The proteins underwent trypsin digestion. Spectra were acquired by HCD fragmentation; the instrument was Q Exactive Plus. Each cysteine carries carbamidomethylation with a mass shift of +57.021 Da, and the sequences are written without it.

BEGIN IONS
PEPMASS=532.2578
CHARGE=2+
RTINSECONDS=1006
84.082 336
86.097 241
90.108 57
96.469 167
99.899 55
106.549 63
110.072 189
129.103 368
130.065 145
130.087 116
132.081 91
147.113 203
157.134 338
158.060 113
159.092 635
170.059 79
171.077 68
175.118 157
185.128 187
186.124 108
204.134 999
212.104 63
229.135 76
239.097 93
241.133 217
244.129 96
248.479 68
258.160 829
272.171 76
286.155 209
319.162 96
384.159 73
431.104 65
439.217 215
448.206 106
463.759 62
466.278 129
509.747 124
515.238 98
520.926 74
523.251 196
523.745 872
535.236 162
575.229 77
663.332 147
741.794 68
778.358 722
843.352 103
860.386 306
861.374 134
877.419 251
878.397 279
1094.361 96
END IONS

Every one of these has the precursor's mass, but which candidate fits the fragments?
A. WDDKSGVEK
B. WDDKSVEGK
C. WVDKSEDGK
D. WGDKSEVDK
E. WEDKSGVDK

Selected: C, WVDKSEDGK. Matched ions (b and y): 3 for A, 5 for B, 11 for C, 3 for D and 3 for E.

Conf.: 0.99
Fragment assignments:
y_2	204.134
precursor-NH3(2+)	523.745
a_2	258.160
y_7	778.358
immonium W	159.092
y_1-H2O	129.103
immonium K-NH3	84.082
b_7	860.386
y_8	877.419
y_8(2+)	439.217
b_2	286.155
y_1	147.113
precursor-H2O(2+)	523.251
y_5	535.236
y_6	663.332
y_1-NH3	130.087
y_2-H2O	186.124
y_4	448.206
b_7-NH3	843.352
internal DK	244.129
y_3	319.162